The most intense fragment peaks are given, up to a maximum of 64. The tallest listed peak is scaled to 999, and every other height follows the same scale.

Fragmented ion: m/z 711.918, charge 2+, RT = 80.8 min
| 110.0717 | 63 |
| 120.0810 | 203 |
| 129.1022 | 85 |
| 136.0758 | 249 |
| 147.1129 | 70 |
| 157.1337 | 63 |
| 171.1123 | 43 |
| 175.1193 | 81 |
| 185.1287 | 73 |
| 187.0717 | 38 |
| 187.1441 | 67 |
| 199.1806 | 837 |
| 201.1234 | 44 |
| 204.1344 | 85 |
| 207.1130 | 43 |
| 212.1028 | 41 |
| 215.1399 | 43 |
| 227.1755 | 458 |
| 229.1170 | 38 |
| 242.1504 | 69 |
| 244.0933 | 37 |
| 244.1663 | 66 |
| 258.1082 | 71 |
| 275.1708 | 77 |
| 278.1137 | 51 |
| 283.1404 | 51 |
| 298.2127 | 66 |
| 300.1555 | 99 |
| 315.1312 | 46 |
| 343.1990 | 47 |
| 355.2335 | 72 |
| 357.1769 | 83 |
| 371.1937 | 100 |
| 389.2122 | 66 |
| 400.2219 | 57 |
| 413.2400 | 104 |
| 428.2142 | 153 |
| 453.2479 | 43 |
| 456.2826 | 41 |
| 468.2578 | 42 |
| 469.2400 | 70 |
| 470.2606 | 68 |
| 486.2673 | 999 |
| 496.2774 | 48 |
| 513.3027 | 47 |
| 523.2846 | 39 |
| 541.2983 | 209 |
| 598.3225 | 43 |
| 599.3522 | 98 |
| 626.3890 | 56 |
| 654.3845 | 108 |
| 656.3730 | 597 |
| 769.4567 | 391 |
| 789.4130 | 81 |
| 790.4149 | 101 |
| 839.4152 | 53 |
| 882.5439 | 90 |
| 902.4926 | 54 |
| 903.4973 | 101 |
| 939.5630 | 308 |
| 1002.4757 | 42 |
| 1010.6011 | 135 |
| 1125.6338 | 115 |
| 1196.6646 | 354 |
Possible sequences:
  LIADAGLIGLPNAGK - high, 99%
Cleavages seen: 13 of 14; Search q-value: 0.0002; Observed mass: 1421.821 Da
Peak labels: y1-H2O 129.10; y1 147.11; internal-IA-CO 157.13; internal-GL 171.11; internal-IA 185.13; internal-AD 187.07; a2 199.18; y2 204.13; internal-PN 212.10; b2 227.18; internal-AGL 242.15; internal-DAG 244.09; internal-ADA 258.11; y3 275.17; internal-PNA 283.14; b3 298.21; internal-IAD 300.16; internal-ADAG 315.13; internal-AGLI 355.23; internal-DAGL 357.18; internal-IADA 371.19; y4 389.21; b4 413.24; y5-NH3 469.24; y5 486.27; a6 513.30; b6-H2O 523.28; b6 541.30; y6 599.35; a7 626.39; b7 654.38; y7 656.37; y8 769.46; y9 882.54; y10 939.56; y11 1010.60; y12 1125.63; y13 1196.66

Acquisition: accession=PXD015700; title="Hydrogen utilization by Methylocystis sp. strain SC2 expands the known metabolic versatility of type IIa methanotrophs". Organism(s): Methylocystis hydrogenophila. Proteolytic enzyme: trypsin. What were the spectra measured on? Q Exactive.